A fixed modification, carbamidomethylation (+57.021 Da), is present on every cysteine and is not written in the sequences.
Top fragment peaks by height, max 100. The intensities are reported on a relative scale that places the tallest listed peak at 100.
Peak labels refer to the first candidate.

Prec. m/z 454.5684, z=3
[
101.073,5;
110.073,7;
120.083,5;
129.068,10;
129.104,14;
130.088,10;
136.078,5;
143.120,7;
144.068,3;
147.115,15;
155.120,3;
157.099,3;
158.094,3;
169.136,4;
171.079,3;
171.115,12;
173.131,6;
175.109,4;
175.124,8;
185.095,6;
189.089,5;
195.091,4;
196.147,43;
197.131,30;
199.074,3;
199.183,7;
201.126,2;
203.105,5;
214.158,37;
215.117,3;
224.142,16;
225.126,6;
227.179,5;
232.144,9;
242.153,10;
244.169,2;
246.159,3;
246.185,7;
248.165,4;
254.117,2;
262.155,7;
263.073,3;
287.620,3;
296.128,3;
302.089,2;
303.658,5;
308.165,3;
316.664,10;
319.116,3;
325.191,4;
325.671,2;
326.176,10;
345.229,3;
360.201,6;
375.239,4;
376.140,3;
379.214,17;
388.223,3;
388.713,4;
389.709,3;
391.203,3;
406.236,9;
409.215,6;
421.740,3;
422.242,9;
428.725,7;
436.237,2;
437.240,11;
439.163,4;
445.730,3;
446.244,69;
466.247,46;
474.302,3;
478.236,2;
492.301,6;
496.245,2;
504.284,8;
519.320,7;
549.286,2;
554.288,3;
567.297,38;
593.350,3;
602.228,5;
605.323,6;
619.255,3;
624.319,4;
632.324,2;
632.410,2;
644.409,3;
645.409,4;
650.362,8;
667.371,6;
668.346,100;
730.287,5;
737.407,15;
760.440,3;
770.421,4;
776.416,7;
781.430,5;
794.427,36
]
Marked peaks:
* 147.115 = y(1)
* 248.165 = y(2)
* 175.109 = y(3)^2
* 406.236 = y(4)
* 519.320 = y(5)
* 632.410 = y(6)
* 195.091 = b(2)
* 439.163 = b(4)
* 602.228 = b(5)
* 730.287 = b(6)
* 129.104 = y(1)-H2O
* 130.088 = y(1)-NH3
* 388.223 = y(4)-H2O
* 101.073 = Imm-Q
* 110.073 = Imm-H
* 136.078 = Imm-Y
Top candidate: GHEDYQIIGTTK
How sure: fairly high
Mods: none
Chemical formula: C59H92N16O21
Mass error: +15.5 ppm
Bonds covered: 9 of 11
Neutral mass: 1360.683 Da

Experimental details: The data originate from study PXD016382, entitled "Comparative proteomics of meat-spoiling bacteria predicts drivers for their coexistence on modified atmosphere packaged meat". Sample conditions: material: bacterial cells; medium: meat simulation medium; time: exponential growth phase. Proteins were digested with trypsin. Setup: Q Exactive HF-X, HCD.